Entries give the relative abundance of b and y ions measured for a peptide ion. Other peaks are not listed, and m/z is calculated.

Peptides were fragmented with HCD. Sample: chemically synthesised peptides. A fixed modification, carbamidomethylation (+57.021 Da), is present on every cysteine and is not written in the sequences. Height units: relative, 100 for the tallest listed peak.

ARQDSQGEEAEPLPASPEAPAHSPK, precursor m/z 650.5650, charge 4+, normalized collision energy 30
594.804 (100) y12 2+ / 699.872 (37) y14 2+ / 933.479 (24) y9 / 651.346 (19) y13 2+ / 872.386 (18) b8 /
501.218 (17) b9 2+ / 686.322 (16) b6 / 1188.601 (15) y12 / 1001.428 (14) b9 / 467.243 (11) y9 2+ /
510.759 (11) y10 2+ / 1201.508 (11) b11 / 743.343 (10) b7 / 1072.465 (10) b10 / 536.736 (9) b10 2+ /
636.346 (8) y6 / 1020.511 (8) y10 / 436.696 (7) b8 2+ / 244.166 (5) y2 / 396.872 (5) y12 3+ /
471.231 (5) b4 / 558.263 (5) b5 / 764.394 (5) y15 2+ / 466.917 (4) y14 3+ / 707.383 (4) y7 /
799.912 (4) y16 2+ / 1091.548 (4) y11 / 318.677 (3) y6 2+ / 331.198 (3) y3 / 601.258 (3) b11 2+ /
864.434 (3) y17 2+ / 468.257 (2) y4 / 546.278 (2) y11 2+ / 372.175 (1) b7 2+ / 836.426 (1) y8

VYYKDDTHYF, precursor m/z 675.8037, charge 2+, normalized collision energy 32
1088.468 (100) y8 / 263.139 (95) b2 / 925.405 (76) y7 / 329.150 (60) y2 / 1022.458 (57) b8 /
166.086 (55) y1 / 797.310 (48) y6 / 626.269 (45) y9 2+ / 511.733 (40) b8 2+ / 466.208 (36) y3 /
885.399 (36) b7 / 544.738 (31) y8 2+ / 567.256 (29) y4 / 463.206 (21) y7 2+

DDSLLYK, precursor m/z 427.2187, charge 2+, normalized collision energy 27
623.376 (100) y5 / 310.176 (65) y2 / 231.061 (50) b2 / 423.260 (50) y3 / 147.113 (31) y1 /
536.344 (26) y4 / 318.093 (16) b3 / 738.403 (14) y6 / 431.177 (6) b4 / 544.261 (3) b5

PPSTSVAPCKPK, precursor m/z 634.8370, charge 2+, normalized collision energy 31
244.166 (100) y2 / 586.311 (62) y11 2+ / 1025.508 (49) b10 / 640.330 (44) b7 / 629.344 (33) y5 /
1171.614 (24) y11 / 700.381 (22) y6 / 1074.561 (20) y10 / 897.413 (14) b9 / 886.482 (12) y8 /
147.113 (11) y1 / 561.784 (11) b11 2+ / 987.529 (11) y9 / 569.293 (10) b6 / 470.225 (9) b5 /
799.449 (9) y7 / 282.145 (8) b3 / 372.261 (7) y3 / 383.193 (6) b4 / 195.113 (5) b2 /
537.784 (5) y10 2+ / 494.268 (3) y9 2+ / 513.258 (3) b10 2+ / 737.383 (2) b8

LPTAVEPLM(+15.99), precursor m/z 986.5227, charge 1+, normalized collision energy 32
376.190 (100) y3 / 611.340 (44) b6 / 166.053 (31) y1 / 279.137 (31) y2 / 383.229 (28) b4 /
482.297 (27) b5 / 211.144 (22) b2 / 312.192 (18) b3 / 505.233 (12) y4 / 708.393 (5) b7 /
821.477 (4) b8 / 873.439 (3) y8

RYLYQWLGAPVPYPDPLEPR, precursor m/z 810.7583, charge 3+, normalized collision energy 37
611.351 (100) y5 / 272.172 (30) y2 / 1083.547 (24) y9 / 724.378 (21) b5 / 823.431 (20) y7 /
910.457 (15) b6 / 1151.600 (15) b9 / 1080.562 (11) b8 / 306.179 (6) y5 2+ / 1279.668 (6) y11 /
175.119 (4) y1 / 596.319 (4) b4 / 1347.721 (4) b11 / 412.219 (3) y7 2+ / 540.785 (3) b8 2+ /
726.378 (3) y6 / 986.494 (3) y8 / 1023.541 (3) b7 / 401.214 (2) y3 / 433.256 (2) b3 /
455.732 (2) b6 2+ / 514.298 (2) y4 / 493.751 (1) y8 2+ / 1407.727 (1) y13

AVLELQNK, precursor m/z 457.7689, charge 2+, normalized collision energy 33
744.425 (100) y6 / 502.298 (68) y4 / 631.341 (55) y5 / 171.113 (48) b2 / 261.156 (44) y2 /
147.113 (20) y1 / 389.214 (16) y3 / 284.197 (9) b3 / 413.239 (3) b4 / 843.493 (3) y7 /
372.716 (2) y6 2+

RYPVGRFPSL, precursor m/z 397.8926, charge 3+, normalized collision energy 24
530.788 (100) b9 2+ / 438.746 (32) b7 2+ / 320.172 (30) b2 / 676.378 (22) y6 / 132.102 (18) y1 /
365.211 (8) b6 2+ / 209.116 (5) b3 2+ / 316.187 (2) y3 / 516.293 (2) b4 / 775.446 (2) y7 /
417.224 (1) b3

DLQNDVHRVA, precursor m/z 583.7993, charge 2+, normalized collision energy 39
810.422 (100) y7 / 581.352 (96) y5 / 482.283 (93) y4 / 345.224 (70) y3 / 696.379 (48) y6 /
938.480 (43) y8 / 229.118 (36) b2 / 357.177 (10) b3 / 291.180 (5) y5 2+ / 489.741 (5) b8 2+ /
586.247 (5) b5 / 189.123 (4) y2 / 348.693 (3) y6 2+ / 526.286 (3) y9 2+ / 405.714 (2) y7 2+ /
469.744 (2) y8 2+ / 471.220 (2) b4

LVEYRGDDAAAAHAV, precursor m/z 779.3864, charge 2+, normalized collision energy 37
1232.591 (100) b12 / 1161.553 (43) b11 / 948.442 (40) b8 / 326.182 (33) y3 / 1090.516 (25) b10 /
1019.479 (18) b9 / 833.415 (15) b7 / 213.160 (8) b2 / 510.243 (8) b9 2+ / 545.762 (8) b10 2+ /
661.367 (6) b5 / 685.328 (6) b13 2+ / 342.202 (5) b3 / 397.219 (4) y4 / 720.847 (4) b14 2+ /
189.123 (3) y2 / 468.257 (3) y5 / 581.280 (3) b11 2+ / 610.331 (3) y7 / 474.725 (2) b8 2+ /
718.388 (2) b6

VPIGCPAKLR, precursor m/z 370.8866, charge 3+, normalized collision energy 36
584.388 (100) y5 / 801.440 (55) y7 / 292.698 (26) y5 2+ / 175.119 (24) y1 / 416.298 (20) y3 /
487.335 (18) y4 / 288.203 (13) y2 / 914.524 (12) y8 / 744.419 (9) y6 / 401.224 (8) y7 2+ /
372.713 (7) y6 2+ / 457.766 (4) y8 2+ / 197.128 (1) b2

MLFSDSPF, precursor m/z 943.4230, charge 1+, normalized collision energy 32
263.139 (100) y2 / 245.132 (48) b2 / 350.171 (18) y3 / 392.200 (13) b3 / 681.291 (10) b6 /
479.232 (6) b4 / 594.259 (5) b5 / 166.086 (3) y1

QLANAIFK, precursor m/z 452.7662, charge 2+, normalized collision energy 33
294.181 (100) y2 / 147.113 (59) y1 / 663.382 (57) y6 / 478.302 (26) y4 / 592.345 (22) y5 /
407.265 (18) y3 / 776.466 (6) y7 / 242.150 (5) b2 / 313.187 (3) b3 / 332.195 (2) y6 2+ /
498.267 (2) b5 / 758.420 (2) b7